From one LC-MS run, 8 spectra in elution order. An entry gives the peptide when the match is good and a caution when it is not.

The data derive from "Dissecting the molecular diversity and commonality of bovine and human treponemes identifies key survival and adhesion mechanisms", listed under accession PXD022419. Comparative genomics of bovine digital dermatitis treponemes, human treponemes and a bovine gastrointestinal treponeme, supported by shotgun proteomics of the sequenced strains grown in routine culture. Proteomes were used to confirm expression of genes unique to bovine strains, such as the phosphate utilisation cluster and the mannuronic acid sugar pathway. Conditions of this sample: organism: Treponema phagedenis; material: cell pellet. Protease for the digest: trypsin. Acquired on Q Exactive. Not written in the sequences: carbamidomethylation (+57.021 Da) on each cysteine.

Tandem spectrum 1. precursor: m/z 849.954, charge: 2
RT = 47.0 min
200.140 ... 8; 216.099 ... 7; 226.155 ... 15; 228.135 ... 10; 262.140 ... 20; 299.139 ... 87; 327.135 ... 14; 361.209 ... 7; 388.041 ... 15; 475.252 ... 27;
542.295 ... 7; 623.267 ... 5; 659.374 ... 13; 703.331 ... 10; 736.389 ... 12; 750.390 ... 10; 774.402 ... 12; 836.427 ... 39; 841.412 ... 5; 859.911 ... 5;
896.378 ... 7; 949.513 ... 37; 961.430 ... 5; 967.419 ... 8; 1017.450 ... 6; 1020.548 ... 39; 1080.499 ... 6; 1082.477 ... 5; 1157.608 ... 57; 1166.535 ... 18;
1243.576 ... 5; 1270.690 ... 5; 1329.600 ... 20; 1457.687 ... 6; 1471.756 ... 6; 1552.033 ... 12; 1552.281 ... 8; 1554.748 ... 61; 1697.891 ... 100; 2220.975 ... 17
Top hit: NISNIHAIGGGTEFLR (prob. 0.90)
Share of listed intensity explained: 31%
Source protein: FAD binding domain in molybdopterin dehydrogenase (FUT82_16250, A0A0B7H284)
Position in protein: 25-40
Ion assignments:
200.140 ... 8 "a2"; 216.099 ... 7 "int(GGT)"; 226.155 ... 15 "?"; 228.135 ... 10 "b2"; 262.140 ... 20 "?"; 299.139 ... 87 "?"; 327.135 ... 14 "?"; 361.209 ... 7 "?"; 388.041 ... 15 "?"; 475.252 ... 27 "?";
542.295 ... 7 "b5"; 623.267 ... 5 "?"; 659.374 ... 13 "?"; 703.331 ... 10 "?"; 736.389 ... 12 "y14^2+"; 750.390 ... 10 "b7"; 774.402 ... 12 "?"; 836.427 ... 39 "y8"; 841.412 ... 5 "?"; 859.911 ... 5 "?";
896.378 ... 7 "?"; 949.513 ... 37 "y9"; 961.430 ... 5 "?"; 967.419 ... 8 "?"; 1017.450 ... 6 "?"; 1020.548 ... 39 "y10"; 1080.499 ... 6 "?"; 1082.477 ... 5 "?"; 1157.608 ... 57 "y11"; 1166.535 ... 18 "?";
1243.576 ... 5 "?"; 1270.690 ... 5 "y12"; 1329.600 ... 20 "?"; 1457.687 ... 6 "?"; 1471.756 ... 6 "y14"; 1552.033 ... 12 "?"; 1552.281 ... 8 "?"; 1554.748 ... 61 "?"; 1697.891 ... 100 "?"; 2220.975 ... 17 "?"
Probably mixed in: YYGNESDYPKYDNYDAINVDK (3+), giving 262.140 -> y2; 327.135 -> b2; 361.209 -> y3; 475.252 -> y4; 659.374 -> y6; 774.402 -> y7; 1166.535 -> y10; 1329.600 -> y11; 1457.687 -> y12; 1554.748 -> y13

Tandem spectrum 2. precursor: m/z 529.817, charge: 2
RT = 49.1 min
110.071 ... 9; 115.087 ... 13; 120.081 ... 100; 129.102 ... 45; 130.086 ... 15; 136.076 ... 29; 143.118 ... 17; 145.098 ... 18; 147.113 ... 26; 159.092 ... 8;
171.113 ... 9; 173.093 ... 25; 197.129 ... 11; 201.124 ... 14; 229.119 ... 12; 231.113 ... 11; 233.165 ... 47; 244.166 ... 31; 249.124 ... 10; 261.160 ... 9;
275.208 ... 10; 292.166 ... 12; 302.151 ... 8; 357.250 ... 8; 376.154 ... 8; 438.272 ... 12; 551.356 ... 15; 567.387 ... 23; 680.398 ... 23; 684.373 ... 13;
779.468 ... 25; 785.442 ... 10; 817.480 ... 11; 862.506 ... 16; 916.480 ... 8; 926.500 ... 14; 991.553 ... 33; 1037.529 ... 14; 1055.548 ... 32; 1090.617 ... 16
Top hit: QLSYPILPK (prob. 0.99)
Share of listed intensity explained: 26%
Ion assignments:
110.071 ... 9 "?"; 115.087 ... 13 "?"; 120.081 ... 100 "?"; 129.102 ... 45 "y1-18"; 130.086 ... 15 "y1-17"; 136.076 ... 29 "immonium Y"; 143.118 ... 17 "?"; 145.098 ... 18 "?"; 147.113 ... 26 "y1"; 159.092 ... 8 "?";
171.113 ... 9 "?"; 173.093 ... 25 "?"; 197.129 ... 11 "?"; 201.124 ... 14 "?"; 229.119 ... 12 "?"; 231.113 ... 11 "?"; 233.165 ... 47 "?"; 244.166 ... 31 "y2"; 249.124 ... 10 "?"; 261.160 ... 9 "?";
275.208 ... 10 "?"; 292.166 ... 12 "?"; 302.151 ... 8 "?"; 357.250 ... 8 "y3"; 376.154 ... 8 "?"; 438.272 ... 12 "?"; 551.356 ... 15 "?"; 567.387 ... 23 "y5"; 680.398 ... 23 "?"; 684.373 ... 13 "b6-18";
779.468 ... 25 "?"; 785.442 ... 10 "?"; 817.480 ... 11 "y7"; 862.506 ... 16 "?"; 916.480 ... 8 "?"; 926.500 ... 14 "?"; 991.553 ... 33 "?"; 1037.529 ... 14 "?"; 1055.548 ... 32 "?"; 1090.617 ... 16 "?"
Probably mixed in: LFTAVEM[Oxidation]VELYKK (3+), giving 261.160 -> b2; 275.208 -> y2; 438.272 -> y3; 551.356 -> y4; 680.398 -> y5; 779.468 -> y6; 926.500 -> y7; 1055.548 -> y8

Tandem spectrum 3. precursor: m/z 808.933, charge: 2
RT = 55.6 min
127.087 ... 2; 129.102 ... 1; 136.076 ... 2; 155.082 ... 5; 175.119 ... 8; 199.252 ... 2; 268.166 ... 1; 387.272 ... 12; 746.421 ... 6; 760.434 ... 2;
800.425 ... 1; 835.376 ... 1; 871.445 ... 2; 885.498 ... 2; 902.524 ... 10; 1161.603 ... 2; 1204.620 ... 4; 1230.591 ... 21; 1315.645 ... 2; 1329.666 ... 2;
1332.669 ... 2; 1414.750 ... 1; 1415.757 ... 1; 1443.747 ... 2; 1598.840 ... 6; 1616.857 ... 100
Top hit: GPIQGFDRPFDVIR (prob. 0.99)
Share of listed intensity explained: 89%
Source protein: Tetratricopeptide repeat protein (FUT82_11740, A0A0B7H223)
Position in protein: 190-203
Ion assignments:
127.087 ... 2 "a2"; 129.102 ... 1 "?"; 136.076 ... 2 "?"; 155.082 ... 5 "b2"; 175.119 ... 8 "y1"; 199.252 ... 2 "?"; 268.166 ... 1 "b3"; 387.272 ... 12 "y3"; 746.421 ... 6 "y6"; 760.434 ... 2 "?";
800.425 ... 1 "p-17^2+"; 835.376 ... 1 "?"; 871.445 ... 2 "b8"; 885.498 ... 2 "y7-17"; 902.524 ... 10 "y7"; 1161.603 ... 2 "?"; 1204.620 ... 4 "y10-17"; 1230.591 ... 21 "b11"; 1315.645 ... 2 "?"; 1329.666 ... 2 "b12";
1332.669 ... 2 "y11-17"; 1414.750 ... 1 "?"; 1415.757 ... 1 "?"; 1443.747 ... 2 "?"; 1598.840 ... 6 "?"; 1616.857 ... 100 "p"

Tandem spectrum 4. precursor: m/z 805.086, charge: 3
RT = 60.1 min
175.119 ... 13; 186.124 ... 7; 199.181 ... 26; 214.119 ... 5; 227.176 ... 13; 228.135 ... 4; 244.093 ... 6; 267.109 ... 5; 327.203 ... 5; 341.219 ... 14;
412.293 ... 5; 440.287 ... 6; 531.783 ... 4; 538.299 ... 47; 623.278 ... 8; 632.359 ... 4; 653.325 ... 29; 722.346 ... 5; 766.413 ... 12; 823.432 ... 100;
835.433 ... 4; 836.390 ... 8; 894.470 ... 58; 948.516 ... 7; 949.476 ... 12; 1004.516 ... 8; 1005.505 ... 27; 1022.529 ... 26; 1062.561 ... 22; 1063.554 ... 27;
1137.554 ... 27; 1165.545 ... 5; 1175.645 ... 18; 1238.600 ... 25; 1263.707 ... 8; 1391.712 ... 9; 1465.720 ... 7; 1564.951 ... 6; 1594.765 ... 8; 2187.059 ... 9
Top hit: LLNVIEHENITDQAGLDSYIR (prob. 0.99)
Share of listed intensity explained: 86%
Source protein: Band 7 domain-containing protein (FUT82_07710, A0A0B7H018)
Position in protein: 121-141
Ion assignments:
175.119 ... 13 "y1"; 186.124 ... 7 "int(NV-28)"; 199.181 ... 26 "a2"; 214.119 ... 5 "int(NV)"; 227.176 ... 13 "b2"; 228.135 ... 4 "int(LN)"; 244.093 ... 6 "int(EN)"; 267.109 ... 5 "int(EH)"; 327.203 ... 5 "int(LNV)"; 341.219 ... 14 "b3";
412.293 ... 5 "a4"; 440.287 ... 6 "b4"; 531.783 ... 4 "b9^2+"; 538.299 ... 47 "y4"; 623.278 ... 8 "?"; 632.359 ... 4 "?"; 653.325 ... 29 "y5"; 722.346 ... 5 "?"; 766.413 ... 12 "y6"; 823.432 ... 100 "y7";
835.433 ... 4 "?"; 836.390 ... 8 "?"; 894.470 ... 58 "y8"; 948.516 ... 7 "b8"; 949.476 ... 12 "?"; 1004.516 ... 8 "y9-18"; 1005.505 ... 27 "y9-17"; 1022.529 ... 26 "y9"; 1062.561 ... 22 "b9"; 1063.554 ... 27 "?";
1137.554 ... 27 "y10"; 1165.545 ... 5 "?"; 1175.645 ... 18 "b10"; 1238.600 ... 25 "y11"; 1263.707 ... 8 "?"; 1391.712 ... 9 "b12"; 1465.720 ... 7 "y13"; 1564.951 ... 6 "?"; 1594.765 ... 8 "y14"; 2187.059 ... 9 "y19"

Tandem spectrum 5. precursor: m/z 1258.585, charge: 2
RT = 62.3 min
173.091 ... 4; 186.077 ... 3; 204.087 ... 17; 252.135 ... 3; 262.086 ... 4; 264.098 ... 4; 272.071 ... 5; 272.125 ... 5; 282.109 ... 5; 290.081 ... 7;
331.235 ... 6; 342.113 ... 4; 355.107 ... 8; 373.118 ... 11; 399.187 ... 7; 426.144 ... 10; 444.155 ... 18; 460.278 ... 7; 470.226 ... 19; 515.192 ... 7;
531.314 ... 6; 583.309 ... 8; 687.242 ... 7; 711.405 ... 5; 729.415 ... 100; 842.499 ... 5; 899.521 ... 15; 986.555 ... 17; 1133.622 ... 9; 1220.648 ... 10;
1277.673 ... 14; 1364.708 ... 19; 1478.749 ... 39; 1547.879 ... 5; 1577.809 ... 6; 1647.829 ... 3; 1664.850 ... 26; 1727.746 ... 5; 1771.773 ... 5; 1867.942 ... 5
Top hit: ECTAADGFSVNSGSFSGLPTAEAIK (prob. 0.99)
Share of listed intensity explained: 84%
Source protein: Leucine--tRNA ligase (leuS, A0AAE6M7K1)
Position in protein: 397-421
Ion assignments:
173.091 ... 4 "int(TA)"; 186.077 ... 3 "?"; 204.087 ... 17 "?"; 252.135 ... 3 "?"; 262.086 ... 4 "a2"; 264.098 ... 4 "?"; 272.071 ... 5 "b2-18"; 272.125 ... 5 "int(AEA)"; 282.109 ... 5 "?"; 290.081 ... 7 "b2";
331.235 ... 6 "y3"; 342.113 ... 4 "?"; 355.107 ... 8 "?"; 373.118 ... 11 "b3-18"; 399.187 ... 7 "int(PTAE)"; 426.144 ... 10 "?"; 444.155 ... 18 "b4-18"; 460.278 ... 7 "y4"; 470.226 ... 19 "int(PTAEA)"; 515.192 ... 7 "b5-18";
531.314 ... 6 "y5"; 583.309 ... 8 "int(PTAEAI)"; 687.242 ... 7 "b7-18"; 711.405 ... 5 "y7-18"; 729.415 ... 100 "y7"; 842.499 ... 5 "y8"; 899.521 ... 15 "y9"; 986.555 ... 17 "y10"; 1133.622 ... 9 "y11"; 1220.648 ... 10 "y12";
1277.673 ... 14 "y13"; 1364.708 ... 19 "y14"; 1478.749 ... 39 "y15"; 1547.879 ... 5 "?"; 1577.809 ... 6 "y16"; 1647.829 ... 3 "y17-17"; 1664.850 ... 26 "y17"; 1727.746 ... 5 "?"; 1771.773 ... 5 "?"; 1867.942 ... 5 "?"

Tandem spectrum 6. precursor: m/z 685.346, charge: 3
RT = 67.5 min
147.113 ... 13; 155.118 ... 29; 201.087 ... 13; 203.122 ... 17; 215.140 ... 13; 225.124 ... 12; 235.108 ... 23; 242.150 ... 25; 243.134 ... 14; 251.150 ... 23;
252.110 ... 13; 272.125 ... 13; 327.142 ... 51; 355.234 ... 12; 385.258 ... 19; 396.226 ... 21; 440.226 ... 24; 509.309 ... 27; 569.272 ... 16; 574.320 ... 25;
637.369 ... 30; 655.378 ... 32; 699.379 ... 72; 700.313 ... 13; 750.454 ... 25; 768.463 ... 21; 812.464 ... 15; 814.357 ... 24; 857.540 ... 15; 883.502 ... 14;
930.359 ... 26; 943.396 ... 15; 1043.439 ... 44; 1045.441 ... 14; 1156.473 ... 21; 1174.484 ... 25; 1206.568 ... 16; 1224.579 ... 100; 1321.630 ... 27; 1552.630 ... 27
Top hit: LQTAAGLLIETENMELHNG (prob. 0.99)
Share of listed intensity explained: 33%
Source protein: Uncharacterized protein (FUT82_12870, A0A0B7GZW9)
Position in protein: 551-569
Ion assignments:
147.113 ... 13 "?"; 155.118 ... 29 "?"; 201.087 ... 13 "?"; 203.122 ... 17 "?"; 215.140 ... 13 "?"; 225.124 ... 12 "b2-17"; 235.108 ... 23 "?"; 242.150 ... 25 "b2"; 243.134 ... 14 "?"; 251.150 ... 23 "?";
252.110 ... 13 "?"; 272.125 ... 13 "?"; 327.142 ... 51 "y3"; 355.234 ... 12 "int(AGLL)"; 385.258 ... 19 "?"; 396.226 ... 21 "b4-18"; 440.226 ... 24 "y4"; 509.309 ... 27 "?"; 569.272 ... 16 "y5"; 574.320 ... 25 "?";
637.369 ... 30 "b7-18"; 655.378 ... 32 "b7"; 699.379 ... 72 "?"; 700.313 ... 13 "y6"; 750.454 ... 25 "b8-18"; 768.463 ... 21 "b8"; 812.464 ... 15 "?"; 814.357 ... 24 "y7"; 857.540 ... 15 "?"; 883.502 ... 14 "?";
930.359 ... 26 "?"; 943.396 ... 15 "y8"; 1043.439 ... 44 "?"; 1045.441 ... 14 "?"; 1156.473 ... 21 "?"; 1174.484 ... 25 "?"; 1206.568 ... 16 "?"; 1224.579 ... 100 "?"; 1321.630 ... 27 "?"; 1552.630 ... 27 "?"
Probably mixed in: EWMHASMGIMALGAADIPR (3+), giving 385.258 -> y3; 699.379 -> y7; 812.464 -> y8; 883.502 -> y9; 930.359 -> b8; 1043.439 -> b9; 1174.484 -> b10

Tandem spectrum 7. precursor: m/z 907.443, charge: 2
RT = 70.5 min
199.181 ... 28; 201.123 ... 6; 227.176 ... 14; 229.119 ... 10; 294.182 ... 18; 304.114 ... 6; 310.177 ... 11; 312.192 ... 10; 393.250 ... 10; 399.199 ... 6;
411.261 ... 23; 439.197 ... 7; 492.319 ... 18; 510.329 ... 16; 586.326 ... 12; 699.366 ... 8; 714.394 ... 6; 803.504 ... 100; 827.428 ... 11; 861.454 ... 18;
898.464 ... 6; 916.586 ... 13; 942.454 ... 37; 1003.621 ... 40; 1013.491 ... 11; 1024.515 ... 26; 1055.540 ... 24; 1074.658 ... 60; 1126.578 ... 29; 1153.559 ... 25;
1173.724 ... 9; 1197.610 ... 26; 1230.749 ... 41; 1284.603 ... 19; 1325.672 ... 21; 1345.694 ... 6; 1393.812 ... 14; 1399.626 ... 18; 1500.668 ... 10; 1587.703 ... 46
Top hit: ILSTDMEYFQYLYK (prob. 0.99)
Share of listed intensity explained: 29%
Ion assignments:
199.181 ... 28 "a2"; 201.123 ... 6 "?"; 227.176 ... 14 "b2"; 229.119 ... 10 "?"; 294.182 ... 18 "?"; 304.114 ... 6 "int(STD)"; 310.177 ... 11 "y2"; 312.192 ... 10 "?"; 393.250 ... 10 "?"; 399.199 ... 6 "?";
411.261 ... 23 "?"; 439.197 ... 7 "int(YFQ)"; 492.319 ... 18 "?"; 510.329 ... 16 "?"; 586.326 ... 12 "y4"; 699.366 ... 8 "?"; 714.394 ... 6 "?"; 803.504 ... 100 "?"; 827.428 ... 11 "?"; 861.454 ... 18 "y6";
898.464 ... 6 "?"; 916.586 ... 13 "?"; 942.454 ... 37 "?"; 1003.621 ... 40 "?"; 1013.491 ... 11 "?"; 1024.515 ... 26 "y7"; 1055.540 ... 24 "?"; 1074.658 ... 60 "?"; 1126.578 ... 29 "?"; 1153.559 ... 25 "y8";
1173.724 ... 9 "?"; 1197.610 ... 26 "?"; 1230.749 ... 41 "?"; 1284.603 ... 19 "y9"; 1325.672 ... 21 "?"; 1345.694 ... 6 "?"; 1393.812 ... 14 "?"; 1399.626 ... 18 "y10"; 1500.668 ... 10 "y11"; 1587.703 ... 46 "y12"
Probably mixed in: IDVDKQQDLAAQYGVASIPTIVVFK (3+), giving 229.119 -> b2; 294.182 -> y2; 393.250 -> y3; 492.319 -> y4; 699.366 -> b6; 803.504 -> y7; 827.428 -> b7; 916.586 -> y8; 942.454 -> b8; 1003.621 -> y9; 1055.540 -> b9; 1074.658 -> y10; 1126.578 -> b10; 1173.724 -> y11; 1197.610 -> b11; 1230.749 -> y12; 1325.672 -> b12; 1393.812 -> y13

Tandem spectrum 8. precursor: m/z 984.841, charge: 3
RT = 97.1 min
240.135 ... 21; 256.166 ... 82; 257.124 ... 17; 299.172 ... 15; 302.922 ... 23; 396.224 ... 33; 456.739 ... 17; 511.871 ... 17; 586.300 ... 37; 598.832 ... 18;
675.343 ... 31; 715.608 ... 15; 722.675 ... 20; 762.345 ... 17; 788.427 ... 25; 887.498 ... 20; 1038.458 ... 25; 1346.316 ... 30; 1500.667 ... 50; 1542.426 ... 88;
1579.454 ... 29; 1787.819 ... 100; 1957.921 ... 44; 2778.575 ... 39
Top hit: ALAVSALAANIAVSSLDSFLHEADFTYR (prob. 0.60); else something unlisted (prob. 0.40)
Ion assignments:
240.135 ... 21 "?"; 256.166 ... 82 "b3"; 257.124 ... 17 "int(AAN)"; 299.172 ... 15 "int(ANI)"; 302.922 ... 23 "?"; 396.224 ... 33 "?"; 456.739 ... 17 "?"; 511.871 ... 17 "?"; 586.300 ... 37 "y4"; 598.832 ... 18 "?";
675.343 ... 31 "?"; 715.608 ... 15 "?"; 722.675 ... 20 "?"; 762.345 ... 17 "?"; 788.427 ... 25 "?"; 887.498 ... 20 "?"; 1038.458 ... 25 "y8"; 1346.316 ... 30 "?"; 1500.667 ... 50 "y12"; 1542.426 ... 88 "?";
1579.454 ... 29 "?"; 1787.819 ... 100 "y15"; 1957.921 ... 44 "y17"; 2778.575 ... 39 "?"